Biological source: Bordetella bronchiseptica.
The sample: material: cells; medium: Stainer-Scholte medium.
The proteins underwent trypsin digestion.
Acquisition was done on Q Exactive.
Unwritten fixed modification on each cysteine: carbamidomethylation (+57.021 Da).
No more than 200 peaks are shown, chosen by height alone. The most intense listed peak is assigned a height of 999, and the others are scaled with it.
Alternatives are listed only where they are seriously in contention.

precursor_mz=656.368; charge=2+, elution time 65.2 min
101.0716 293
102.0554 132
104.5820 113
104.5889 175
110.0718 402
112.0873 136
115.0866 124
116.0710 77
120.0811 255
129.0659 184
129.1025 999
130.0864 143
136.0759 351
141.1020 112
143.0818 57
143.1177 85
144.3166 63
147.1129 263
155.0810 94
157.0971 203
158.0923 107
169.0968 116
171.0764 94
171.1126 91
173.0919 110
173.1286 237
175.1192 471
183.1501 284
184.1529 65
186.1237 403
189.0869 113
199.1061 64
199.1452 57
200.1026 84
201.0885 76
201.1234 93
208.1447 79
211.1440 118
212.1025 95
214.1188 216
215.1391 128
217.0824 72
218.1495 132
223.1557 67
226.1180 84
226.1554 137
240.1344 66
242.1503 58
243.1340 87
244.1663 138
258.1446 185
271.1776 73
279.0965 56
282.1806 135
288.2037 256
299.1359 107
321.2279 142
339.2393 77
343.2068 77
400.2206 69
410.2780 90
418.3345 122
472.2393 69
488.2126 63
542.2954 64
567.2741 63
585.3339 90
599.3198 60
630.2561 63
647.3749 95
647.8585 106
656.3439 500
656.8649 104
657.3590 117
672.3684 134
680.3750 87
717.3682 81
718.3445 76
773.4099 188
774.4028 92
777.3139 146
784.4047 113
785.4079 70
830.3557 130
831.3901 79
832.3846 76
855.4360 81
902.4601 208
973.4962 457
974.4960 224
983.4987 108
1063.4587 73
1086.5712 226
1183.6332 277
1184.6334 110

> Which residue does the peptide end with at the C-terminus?
Arginine, symbol R.

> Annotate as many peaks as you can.
Imm-E 102.0554 | Imm-R-NH3 112.0873 | y1-NH3 158.0923 | y1 175.1192 | b2-H2O 208.1447 | b2 226.1554 | y2-NH3 271.1776 | int. PLA 282.1806 | y2 288.2037 | b3-H2O 321.2279 | b3 339.2393 | y3-NH3 400.2206 | b4 410.2780 | y5 585.3339 | parent-NH3++ 647.8585 | y6 672.3684 | y7 773.4099 | y8 902.4601 | y9 973.4962 | y9 iso1 974.4960 | y10 1086.5712 | y11 1183.6332 | y11 iso1 1184.6334

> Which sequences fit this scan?
KPLAETSPAEIR
Certainty: firm

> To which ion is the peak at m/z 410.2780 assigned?
The peak at m/z 410.2780 is b4: the first 4 residues (KPLA), charge 1+.

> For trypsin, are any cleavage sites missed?
There are none.

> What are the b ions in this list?
b2, b3 and b4.

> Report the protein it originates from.
Gluconate 5-dehydrogenase (L490_4796, A0ABR4REZ2), residues 105 to 116.